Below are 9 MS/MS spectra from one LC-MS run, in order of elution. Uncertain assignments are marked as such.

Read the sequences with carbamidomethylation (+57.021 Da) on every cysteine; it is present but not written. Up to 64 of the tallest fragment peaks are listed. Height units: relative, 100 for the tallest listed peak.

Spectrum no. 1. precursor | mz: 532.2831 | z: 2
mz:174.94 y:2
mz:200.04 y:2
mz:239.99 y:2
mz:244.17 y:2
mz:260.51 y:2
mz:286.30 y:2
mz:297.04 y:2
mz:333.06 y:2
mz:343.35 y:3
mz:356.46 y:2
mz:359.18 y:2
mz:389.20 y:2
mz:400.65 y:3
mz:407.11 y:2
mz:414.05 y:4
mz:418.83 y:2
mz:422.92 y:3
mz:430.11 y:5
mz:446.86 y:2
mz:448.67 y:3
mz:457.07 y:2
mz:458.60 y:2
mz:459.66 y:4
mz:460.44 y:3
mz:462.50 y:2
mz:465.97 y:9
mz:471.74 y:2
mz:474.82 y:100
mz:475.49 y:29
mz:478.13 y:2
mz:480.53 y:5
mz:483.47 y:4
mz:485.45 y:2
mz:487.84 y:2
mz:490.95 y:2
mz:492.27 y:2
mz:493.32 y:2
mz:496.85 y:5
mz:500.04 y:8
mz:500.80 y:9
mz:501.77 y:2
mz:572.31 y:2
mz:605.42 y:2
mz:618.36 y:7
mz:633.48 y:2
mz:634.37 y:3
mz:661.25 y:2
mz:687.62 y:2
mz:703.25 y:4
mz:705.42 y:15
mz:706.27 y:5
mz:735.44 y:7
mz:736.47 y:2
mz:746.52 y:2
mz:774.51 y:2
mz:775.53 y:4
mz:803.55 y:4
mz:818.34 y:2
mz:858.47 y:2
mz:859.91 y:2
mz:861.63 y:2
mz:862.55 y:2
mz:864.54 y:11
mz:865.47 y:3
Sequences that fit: none found
Neutral mass: 1062.552 Da

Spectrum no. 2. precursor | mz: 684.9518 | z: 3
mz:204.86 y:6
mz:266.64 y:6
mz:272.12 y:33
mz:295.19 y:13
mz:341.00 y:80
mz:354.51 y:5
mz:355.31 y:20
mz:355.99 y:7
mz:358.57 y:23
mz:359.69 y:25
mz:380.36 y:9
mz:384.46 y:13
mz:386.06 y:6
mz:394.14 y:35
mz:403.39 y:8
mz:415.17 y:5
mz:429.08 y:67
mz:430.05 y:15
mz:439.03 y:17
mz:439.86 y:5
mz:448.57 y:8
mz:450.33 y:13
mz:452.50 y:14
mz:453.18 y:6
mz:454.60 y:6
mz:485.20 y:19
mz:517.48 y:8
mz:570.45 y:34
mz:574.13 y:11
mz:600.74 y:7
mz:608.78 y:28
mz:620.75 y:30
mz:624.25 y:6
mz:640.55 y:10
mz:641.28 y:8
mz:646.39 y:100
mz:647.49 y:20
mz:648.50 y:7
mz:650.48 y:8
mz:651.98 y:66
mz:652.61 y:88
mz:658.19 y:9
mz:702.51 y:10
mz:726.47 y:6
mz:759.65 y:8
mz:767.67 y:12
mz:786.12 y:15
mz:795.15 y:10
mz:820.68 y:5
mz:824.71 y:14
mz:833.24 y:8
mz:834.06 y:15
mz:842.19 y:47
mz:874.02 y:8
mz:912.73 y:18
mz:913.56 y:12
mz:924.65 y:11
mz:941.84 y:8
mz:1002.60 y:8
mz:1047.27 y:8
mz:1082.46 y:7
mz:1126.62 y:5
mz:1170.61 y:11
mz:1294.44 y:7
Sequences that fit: unknown
Neutral mass: 2051.834 Da

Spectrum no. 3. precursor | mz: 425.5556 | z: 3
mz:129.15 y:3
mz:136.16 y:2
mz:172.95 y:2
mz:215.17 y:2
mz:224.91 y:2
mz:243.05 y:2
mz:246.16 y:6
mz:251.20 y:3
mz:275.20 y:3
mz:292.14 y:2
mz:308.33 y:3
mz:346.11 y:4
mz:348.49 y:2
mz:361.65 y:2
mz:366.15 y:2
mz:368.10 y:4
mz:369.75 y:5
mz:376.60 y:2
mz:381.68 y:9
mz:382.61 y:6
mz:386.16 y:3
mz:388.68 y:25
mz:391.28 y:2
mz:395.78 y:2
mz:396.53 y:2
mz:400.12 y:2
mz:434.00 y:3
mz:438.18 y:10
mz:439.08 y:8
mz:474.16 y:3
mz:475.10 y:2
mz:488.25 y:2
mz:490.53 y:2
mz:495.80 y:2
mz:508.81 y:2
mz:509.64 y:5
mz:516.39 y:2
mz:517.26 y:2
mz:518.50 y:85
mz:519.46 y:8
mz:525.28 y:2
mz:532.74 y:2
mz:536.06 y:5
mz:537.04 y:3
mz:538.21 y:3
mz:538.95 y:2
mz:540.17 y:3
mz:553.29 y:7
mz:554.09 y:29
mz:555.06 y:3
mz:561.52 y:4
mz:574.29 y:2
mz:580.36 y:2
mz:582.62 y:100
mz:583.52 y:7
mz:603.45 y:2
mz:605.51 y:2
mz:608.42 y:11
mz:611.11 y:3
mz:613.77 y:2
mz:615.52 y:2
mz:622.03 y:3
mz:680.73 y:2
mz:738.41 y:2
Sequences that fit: not identified
Neutral mass: 1273.645 Da

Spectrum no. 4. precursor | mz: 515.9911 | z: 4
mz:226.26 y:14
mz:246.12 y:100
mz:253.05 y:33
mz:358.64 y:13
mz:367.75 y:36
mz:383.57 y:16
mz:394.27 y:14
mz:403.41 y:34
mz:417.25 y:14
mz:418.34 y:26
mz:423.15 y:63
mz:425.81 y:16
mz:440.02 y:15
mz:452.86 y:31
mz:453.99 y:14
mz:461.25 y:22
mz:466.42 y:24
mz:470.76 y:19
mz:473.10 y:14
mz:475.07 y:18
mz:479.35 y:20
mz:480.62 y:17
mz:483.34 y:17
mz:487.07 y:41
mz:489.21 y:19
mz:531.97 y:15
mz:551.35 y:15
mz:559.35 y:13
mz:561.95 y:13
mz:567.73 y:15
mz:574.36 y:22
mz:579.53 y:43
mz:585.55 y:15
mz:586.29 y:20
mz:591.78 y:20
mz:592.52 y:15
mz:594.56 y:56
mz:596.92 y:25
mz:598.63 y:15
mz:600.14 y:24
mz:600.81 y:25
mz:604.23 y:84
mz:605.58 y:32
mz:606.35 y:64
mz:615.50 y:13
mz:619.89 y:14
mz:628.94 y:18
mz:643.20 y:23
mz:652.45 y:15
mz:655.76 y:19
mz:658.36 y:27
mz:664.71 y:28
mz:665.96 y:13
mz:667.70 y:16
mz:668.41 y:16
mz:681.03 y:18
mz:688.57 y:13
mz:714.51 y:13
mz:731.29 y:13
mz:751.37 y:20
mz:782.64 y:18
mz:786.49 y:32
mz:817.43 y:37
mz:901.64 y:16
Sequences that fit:
  DHGESAHAVYDKFSVGDAR, probability 98%
Share of listed intensity explained: 28%; Bonds covered: 8 of 18; Protein's organism: Bos taurus; Neutral mass: 2059.935 Da
Marked peaks: 246.12 -> y2 +AR; 604.23 -> y6; 751.37 -> y7 +F; 579.53 -> y10(2+) +YDK; 628.94 -> y11(2+) +V; 253.05 -> b2 +DH; 367.75 -> b7(2+); 403.41 -> b8(2+) +A; 452.86 -> b9(2+) +V; 591.78 -> b11(2+) +YD; 586.29 -> y6-18

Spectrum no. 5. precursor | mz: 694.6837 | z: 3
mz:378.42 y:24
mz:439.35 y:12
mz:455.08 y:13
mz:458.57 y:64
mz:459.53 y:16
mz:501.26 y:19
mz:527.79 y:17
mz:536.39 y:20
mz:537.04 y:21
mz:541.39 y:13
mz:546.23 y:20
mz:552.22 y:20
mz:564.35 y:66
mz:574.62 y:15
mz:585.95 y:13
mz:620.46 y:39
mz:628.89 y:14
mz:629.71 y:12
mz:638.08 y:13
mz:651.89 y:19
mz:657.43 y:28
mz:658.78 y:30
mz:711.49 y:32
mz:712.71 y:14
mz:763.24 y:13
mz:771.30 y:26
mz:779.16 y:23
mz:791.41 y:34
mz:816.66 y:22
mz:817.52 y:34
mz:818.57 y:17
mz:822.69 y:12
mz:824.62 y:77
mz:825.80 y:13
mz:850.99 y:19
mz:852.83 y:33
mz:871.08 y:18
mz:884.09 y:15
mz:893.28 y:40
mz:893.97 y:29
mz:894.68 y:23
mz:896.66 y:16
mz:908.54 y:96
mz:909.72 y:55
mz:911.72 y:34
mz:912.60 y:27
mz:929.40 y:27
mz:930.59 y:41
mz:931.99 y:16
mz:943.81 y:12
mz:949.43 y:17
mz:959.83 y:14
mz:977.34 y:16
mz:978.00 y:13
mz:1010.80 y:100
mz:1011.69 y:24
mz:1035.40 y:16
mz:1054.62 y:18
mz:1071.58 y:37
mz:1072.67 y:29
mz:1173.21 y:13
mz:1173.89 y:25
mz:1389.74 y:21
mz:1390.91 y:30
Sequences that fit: none found
Neutral mass: 2081.029 Da

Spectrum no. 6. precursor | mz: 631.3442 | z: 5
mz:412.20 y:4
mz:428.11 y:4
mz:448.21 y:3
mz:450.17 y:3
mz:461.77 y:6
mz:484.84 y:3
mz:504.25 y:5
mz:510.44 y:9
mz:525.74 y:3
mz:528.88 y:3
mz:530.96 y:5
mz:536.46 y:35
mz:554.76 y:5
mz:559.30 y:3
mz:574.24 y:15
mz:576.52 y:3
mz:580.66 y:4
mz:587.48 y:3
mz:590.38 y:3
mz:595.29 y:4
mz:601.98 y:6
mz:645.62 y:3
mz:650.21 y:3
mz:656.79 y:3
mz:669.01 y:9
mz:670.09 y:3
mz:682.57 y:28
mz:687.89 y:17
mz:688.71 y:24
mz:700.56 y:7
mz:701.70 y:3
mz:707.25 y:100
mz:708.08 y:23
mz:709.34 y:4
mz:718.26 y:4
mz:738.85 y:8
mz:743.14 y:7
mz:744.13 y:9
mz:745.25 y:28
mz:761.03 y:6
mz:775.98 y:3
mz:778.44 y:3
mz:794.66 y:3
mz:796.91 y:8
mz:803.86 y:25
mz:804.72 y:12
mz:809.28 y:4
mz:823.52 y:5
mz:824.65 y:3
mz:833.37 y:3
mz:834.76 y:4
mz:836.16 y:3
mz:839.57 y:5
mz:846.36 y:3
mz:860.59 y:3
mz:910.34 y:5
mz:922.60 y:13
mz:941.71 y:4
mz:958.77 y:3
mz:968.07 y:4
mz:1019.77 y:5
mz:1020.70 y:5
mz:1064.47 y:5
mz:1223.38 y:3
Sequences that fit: unassigned
Neutral mass: 3151.685 Da

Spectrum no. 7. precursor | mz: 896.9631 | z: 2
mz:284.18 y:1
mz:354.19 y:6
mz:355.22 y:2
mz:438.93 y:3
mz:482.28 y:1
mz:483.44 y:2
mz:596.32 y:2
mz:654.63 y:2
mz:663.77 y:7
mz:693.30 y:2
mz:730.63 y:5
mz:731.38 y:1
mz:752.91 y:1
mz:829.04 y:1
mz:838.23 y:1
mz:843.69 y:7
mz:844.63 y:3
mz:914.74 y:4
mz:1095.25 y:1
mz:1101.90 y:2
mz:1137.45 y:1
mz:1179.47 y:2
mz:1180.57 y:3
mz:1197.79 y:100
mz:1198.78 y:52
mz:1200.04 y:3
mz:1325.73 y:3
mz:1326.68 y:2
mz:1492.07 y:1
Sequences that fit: no peptide assigned
Neutral mass: 1791.912 Da

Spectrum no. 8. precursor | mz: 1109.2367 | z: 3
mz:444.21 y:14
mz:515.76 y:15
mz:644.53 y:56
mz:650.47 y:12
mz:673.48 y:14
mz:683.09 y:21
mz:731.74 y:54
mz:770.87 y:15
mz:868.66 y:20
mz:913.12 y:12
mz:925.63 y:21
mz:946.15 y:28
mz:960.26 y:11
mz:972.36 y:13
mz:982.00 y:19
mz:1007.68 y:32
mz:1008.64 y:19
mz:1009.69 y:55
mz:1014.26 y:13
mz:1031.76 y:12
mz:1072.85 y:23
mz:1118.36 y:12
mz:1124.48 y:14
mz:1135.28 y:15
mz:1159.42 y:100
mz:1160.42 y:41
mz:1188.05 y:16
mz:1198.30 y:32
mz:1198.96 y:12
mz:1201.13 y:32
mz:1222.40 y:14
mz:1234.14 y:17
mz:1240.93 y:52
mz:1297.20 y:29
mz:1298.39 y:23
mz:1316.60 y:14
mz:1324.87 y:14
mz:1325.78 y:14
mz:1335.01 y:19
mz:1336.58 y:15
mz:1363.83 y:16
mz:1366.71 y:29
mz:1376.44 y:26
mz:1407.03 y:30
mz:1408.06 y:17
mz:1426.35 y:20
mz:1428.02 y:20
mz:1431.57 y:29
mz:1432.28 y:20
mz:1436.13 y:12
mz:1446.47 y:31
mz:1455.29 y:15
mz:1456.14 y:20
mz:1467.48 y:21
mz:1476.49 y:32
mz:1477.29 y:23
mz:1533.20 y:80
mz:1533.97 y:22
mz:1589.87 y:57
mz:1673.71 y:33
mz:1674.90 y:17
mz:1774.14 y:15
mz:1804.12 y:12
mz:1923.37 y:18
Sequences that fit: no peptide assigned
Neutral mass: 3324.688 Da

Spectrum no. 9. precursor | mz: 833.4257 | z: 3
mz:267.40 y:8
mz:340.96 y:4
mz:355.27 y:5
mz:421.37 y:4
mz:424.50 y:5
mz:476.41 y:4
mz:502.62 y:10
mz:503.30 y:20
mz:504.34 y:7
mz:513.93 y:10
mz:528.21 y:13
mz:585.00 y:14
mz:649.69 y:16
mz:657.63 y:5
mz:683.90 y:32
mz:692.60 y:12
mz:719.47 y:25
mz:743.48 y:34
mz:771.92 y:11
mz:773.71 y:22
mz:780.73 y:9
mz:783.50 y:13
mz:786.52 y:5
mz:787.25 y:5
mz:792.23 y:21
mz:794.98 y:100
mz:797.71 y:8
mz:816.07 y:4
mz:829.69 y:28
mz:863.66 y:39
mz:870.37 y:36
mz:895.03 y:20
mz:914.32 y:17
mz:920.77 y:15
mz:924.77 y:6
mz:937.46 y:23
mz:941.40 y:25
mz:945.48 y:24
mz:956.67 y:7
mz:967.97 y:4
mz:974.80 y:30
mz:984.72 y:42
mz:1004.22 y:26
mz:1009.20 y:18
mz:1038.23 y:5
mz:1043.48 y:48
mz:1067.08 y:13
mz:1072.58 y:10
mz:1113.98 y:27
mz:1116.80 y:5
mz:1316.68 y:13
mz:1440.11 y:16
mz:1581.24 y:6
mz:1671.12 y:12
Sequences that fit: no confident match
Neutral mass: 2497.255 Da

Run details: The origin of the sample is Bos taurus. enzyme=trypsin. How were the spectra acquired? On LTQ Orbitrap, using CID. Fragment m/z values are accurate only to about 0.5.